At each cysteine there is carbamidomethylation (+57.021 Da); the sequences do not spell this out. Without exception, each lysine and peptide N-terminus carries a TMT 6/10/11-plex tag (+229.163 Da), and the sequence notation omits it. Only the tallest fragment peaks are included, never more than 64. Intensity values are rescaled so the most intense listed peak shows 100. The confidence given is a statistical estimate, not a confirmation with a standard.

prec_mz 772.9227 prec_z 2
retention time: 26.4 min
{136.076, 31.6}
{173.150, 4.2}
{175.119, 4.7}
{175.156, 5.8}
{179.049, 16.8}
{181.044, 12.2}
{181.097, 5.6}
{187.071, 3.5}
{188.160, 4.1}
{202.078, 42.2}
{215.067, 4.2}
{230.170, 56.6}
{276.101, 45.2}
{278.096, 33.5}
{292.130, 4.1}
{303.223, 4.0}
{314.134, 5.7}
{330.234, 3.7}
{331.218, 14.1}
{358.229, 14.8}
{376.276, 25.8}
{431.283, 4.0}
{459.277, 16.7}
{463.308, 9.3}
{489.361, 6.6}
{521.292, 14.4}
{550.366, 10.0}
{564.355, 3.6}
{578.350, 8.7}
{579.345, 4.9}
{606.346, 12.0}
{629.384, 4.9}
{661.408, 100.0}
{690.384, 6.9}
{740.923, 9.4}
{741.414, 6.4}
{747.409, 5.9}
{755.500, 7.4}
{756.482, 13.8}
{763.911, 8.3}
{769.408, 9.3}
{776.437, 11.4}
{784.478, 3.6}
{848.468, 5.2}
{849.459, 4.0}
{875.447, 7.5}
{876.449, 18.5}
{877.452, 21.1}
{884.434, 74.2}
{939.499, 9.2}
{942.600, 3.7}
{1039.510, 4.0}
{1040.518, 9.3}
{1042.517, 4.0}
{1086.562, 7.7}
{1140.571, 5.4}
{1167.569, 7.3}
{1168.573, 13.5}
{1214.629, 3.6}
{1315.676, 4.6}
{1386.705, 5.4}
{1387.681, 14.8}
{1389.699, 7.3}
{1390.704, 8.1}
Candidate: TQFYDPTSK
Probability: 99%
Elemental formula: C65[13C]8H111N13[15N]2O21
Intensity explained: 49%
Bond coverage: 8 of 8
Protein match: Bacillithiol biosynthesis deacetylase BshB1 (bshB1, A0A411DHX9)
Residues: 181-189
Measured neutral mass: 1543.831 Da
Explained peaks:
136.076 imm(Y)
230.170 tag ion
303.223 a1
314.134 int. DPT
331.218 b1
376.276 y1
431.283 a2
459.277 b2
463.308 y2
564.355 y3
578.350 a3
606.346 b3
661.408 y4
741.414 a4
763.911 precursor-H2O++
769.408 b4
776.437 y5
884.434 b5
939.499 y6
1086.562 y7
1214.629 y8

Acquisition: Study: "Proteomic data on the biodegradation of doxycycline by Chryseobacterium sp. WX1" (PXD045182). Taxon: Chryseobacterium sp. P567. Digested with trypsin. Spectra from Orbitrap Exploris 480, fragmentation method HCD.